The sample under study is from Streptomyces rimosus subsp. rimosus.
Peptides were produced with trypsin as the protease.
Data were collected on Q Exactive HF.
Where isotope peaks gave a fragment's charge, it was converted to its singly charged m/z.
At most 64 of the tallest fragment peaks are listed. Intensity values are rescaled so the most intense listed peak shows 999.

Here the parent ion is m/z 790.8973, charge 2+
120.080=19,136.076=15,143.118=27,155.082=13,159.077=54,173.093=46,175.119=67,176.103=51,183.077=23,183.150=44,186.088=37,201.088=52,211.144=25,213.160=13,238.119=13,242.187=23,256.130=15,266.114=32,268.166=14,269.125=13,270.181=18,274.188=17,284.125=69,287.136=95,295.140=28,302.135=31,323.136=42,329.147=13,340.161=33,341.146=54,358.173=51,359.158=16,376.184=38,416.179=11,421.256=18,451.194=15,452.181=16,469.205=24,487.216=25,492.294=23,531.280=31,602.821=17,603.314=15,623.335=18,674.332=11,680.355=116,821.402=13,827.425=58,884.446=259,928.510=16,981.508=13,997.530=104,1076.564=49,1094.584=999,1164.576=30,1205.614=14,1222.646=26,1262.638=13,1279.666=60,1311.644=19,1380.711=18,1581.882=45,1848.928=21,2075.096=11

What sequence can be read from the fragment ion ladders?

Precursor neutral mass is 1579.780 Da (m/z 790.8973, charge state 2+).

y series from the C-terminal end, starting value H2O + H+ (19.018):
y1 175.119: +156.101 = R
y2 274.188: +99.069 = V
y3 421.256: +147.068 = F
y4 492.294: +71.038 = A
y5 623.335: +131.041 = M
y6 680.355: +57.020 = G
y7 827.425: +147.070 = F
y8 884.446: +57.021 = G
y9 997.530: +113.084 = L/I
y10 1094.584: +97.054 = P
y11 1222.646: +128.062 = Q
y12 1279.666: +57.020 = G
y13 1380.711: +101.045 = T
MH+ exceeds the last y ion by 200.08, corresponding to perhaps A + E (order unknown)

b fragments, read from the N-terminus, starting with one proton (1.007):
b2 201.088: +200.081 = perhaps A + E (order unknown)
b3 302.135: +101.047 = T
b4 359.158: +57.023 = G
b5 487.216: +128.058 = Q

Result: <gap 200.081>TGQPLGFGMAFVR, incomplete where a mass is shown. Read L as L or I.

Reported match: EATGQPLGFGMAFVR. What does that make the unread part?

200.081 Da is EA, whose residues add up to 200.080.
Its calculated mass is 1579.782 Da, and the precursor gives 1579.780.

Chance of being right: 0.99
Fragment matches:
- y10+, 1094.584
- y8+, 884.446
- y6+, 680.355
- y9+, 997.530
- int(TGQ), 287.136
- b3-H2O+, 284.125
- y1+, 175.119
- y12+, 1279.666
- y7+, 827.425
- b4-H2O+, 341.146
- int(TG), 159.077
- b2+, 201.088
- int(ATGQ), 358.173
- a2+, 173.093
- int(PL-CO), 183.150
- int(GQ), 186.088
- b3+, 302.135
- y11+, 1222.646
- b5+, 487.216
- int(PL), 211.144
- b5-H2O+, 469.205
- y4+, 492.294
- b2-H2O+, 183.077
- imm(F), 120.080
- y5+, 623.335
- y13+, 1380.711
- y3+, 421.256
- y2+, 274.188
- b4+, 359.158
- y11-NH3++, 603.314
- y11-NH3+, 1205.614
- int(PLG), 268.166
- y12-NH3+, 1262.638
- int(TGQ-H2O), 269.125